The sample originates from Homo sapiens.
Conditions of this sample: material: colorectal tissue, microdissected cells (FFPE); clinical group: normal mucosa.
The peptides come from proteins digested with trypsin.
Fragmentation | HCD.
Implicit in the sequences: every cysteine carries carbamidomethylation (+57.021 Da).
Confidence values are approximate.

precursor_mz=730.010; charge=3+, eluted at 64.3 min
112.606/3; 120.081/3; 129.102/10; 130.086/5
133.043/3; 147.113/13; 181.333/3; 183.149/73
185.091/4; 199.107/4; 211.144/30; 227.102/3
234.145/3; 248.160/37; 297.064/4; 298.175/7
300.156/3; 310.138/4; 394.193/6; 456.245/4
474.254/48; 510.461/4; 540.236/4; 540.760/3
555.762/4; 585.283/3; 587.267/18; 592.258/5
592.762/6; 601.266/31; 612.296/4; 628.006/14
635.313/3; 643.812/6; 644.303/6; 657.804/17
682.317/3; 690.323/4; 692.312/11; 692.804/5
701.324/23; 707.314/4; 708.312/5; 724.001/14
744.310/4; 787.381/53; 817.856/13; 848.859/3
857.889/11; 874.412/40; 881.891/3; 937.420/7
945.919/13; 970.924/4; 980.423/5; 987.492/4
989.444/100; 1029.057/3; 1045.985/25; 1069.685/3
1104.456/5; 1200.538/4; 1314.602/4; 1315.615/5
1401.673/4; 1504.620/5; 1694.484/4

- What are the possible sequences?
  PLSQQERDSCISPSEPETK (0.99)

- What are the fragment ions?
  - y17^2+, 989.444
- a2, 183.149
- y7, 787.381
- y4, 474.254
- y8, 874.412
- y2, 248.160
- b10^2+, 601.266
- b2, 211.144
- y18^2+, 1045.985
- b12^2+, 701.324
- b11^2+, 657.804
- p-18^3+, 724.001
- y14^2+, 817.856
- y1, 147.113
- y16^2+, 945.919
- b15^2+, 857.889
- b12-18^2+, 692.312
- y1-18, 129.102
- b8-17, 937.420
- b3, 298.175
- b10-17^2+, 592.762
- y7^2+, 394.193
- y17-18^2+, 980.423
- b11 M+1, 1315.615
- y1-17, 130.086
- b10-18^2+, 592.258
- b12-17^2+, 692.804
- b11, 1314.602
- EP-28 internal, 199.107
- SP internal, 185.091
- y4-18, 456.245
- b17^2+, 970.924
- y9, 987.492
- y6, 690.323
- y5-18, 585.283
- y15^2+, 881.891
- Imm-C(cam), 133.043
- EP internal, 227.102

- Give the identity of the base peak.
  The annotation at m/z 989.444 is y17^2+, which stands for the last 17 residues (SQQERDSCISPSEPETK), charge 2+.

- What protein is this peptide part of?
  E3 ubiquitin-protein ligase DTX3L (DTX3L, Q8TDB6), residues 210 to 228.

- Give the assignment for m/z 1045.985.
  The ion at m/z 1045.985 is y18^2+, corresponding to the last 18 residues (LSQQERDSCISPSEPETK), charge 2+.

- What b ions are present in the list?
  b2, b3, b10, b11, b12, b15 and b17.